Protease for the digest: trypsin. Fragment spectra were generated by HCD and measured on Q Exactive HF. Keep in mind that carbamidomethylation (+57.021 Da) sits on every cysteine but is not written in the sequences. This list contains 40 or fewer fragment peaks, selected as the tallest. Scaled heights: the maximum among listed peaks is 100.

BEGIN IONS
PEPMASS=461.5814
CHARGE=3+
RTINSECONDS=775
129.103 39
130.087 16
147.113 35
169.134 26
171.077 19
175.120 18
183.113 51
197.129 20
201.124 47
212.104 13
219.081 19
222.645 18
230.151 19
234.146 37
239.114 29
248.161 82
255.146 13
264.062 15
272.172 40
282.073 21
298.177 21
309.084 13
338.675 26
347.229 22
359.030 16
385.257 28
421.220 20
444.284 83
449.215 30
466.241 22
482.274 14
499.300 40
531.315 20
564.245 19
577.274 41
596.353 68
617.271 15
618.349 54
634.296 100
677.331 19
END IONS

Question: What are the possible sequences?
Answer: EVTHQGLSSPVTK (prob. 99%)

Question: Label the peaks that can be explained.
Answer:
129.10  y1-H2O
130.09  y1-NH3
147.11  y1
169.13  internal PV-CO
197.13  internal PV
201.12  a2
222.65  y4++
230.15  y2-H2O
239.11  internal TH
248.16  y2
298.18  internal PVT
347.23  y3
444.28  y4
449.22  b4-H2O
466.24  internal VTHQ
531.32  y5
577.27  b5-H2O
618.35  y6
634.30  b6-H2O

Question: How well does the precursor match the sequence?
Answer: Using the theoretical m/z of 461.5807, one obtains an error of +1.6 ppm.